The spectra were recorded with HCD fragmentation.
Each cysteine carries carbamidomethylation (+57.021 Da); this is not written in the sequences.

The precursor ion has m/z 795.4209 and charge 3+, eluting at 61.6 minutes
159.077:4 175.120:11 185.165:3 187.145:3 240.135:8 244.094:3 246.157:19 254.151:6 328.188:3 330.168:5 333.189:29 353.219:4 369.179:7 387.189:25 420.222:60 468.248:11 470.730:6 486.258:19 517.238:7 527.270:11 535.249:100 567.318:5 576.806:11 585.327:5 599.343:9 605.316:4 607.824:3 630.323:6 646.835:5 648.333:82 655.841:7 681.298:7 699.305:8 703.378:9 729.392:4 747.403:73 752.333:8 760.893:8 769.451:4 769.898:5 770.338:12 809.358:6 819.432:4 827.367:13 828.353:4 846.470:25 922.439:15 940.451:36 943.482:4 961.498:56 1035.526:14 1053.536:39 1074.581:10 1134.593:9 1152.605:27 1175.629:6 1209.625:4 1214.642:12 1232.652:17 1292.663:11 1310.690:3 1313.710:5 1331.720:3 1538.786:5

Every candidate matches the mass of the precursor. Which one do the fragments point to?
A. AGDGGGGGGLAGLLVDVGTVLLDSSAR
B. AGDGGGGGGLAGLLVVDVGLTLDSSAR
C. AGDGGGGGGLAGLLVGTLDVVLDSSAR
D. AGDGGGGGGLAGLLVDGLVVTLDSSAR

C fits best. Matches (b and y ions) = 15 for A, 15 for B, 22 for C and 15 for D.

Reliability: 99%
Marked peaks: 159.08 [int(GT)] | 175.12 [y1] | 244.09 [b3] | 246.16 [y2] | 328.19 [int(LDV)] | 330.17 [int(TLD)] | 333.19 [y3] | 387.19 [int(GTLD)] | 420.22 [y4] | 517.24 [y5-H2O] | 535.25 [y5] | 607.82 [y12-H2O++] | 630.32 [y6-H2O] | 648.33 [y6] | 681.30 [b10-H2O] | 699.31 [b10] | 729.39 [y7-H2O] | 747.40 [y7] | 752.33 [b11-H2O] | 770.34 [b11] | 809.36 [b12-H2O] | 827.37 [b12] | 846.47 [y8] | 922.44 [b13-H2O] | 940.45 [b13] | 943.48 [y9-H2O] | 961.50 [y9] | 1035.53 [b14-H2O] | 1053.54 [b14] | 1074.58 [y10] | 1134.59 [b15-H2O] | 1152.61 [b15] | 1175.63 [y11] | 1209.63 [b16] | 1214.64 [y12-H2O] | 1232.65 [y12] | 1292.66 [b17-H2O] | 1313.71 [y13-H2O] | 1331.72 [y13] | 1538.79 [b19]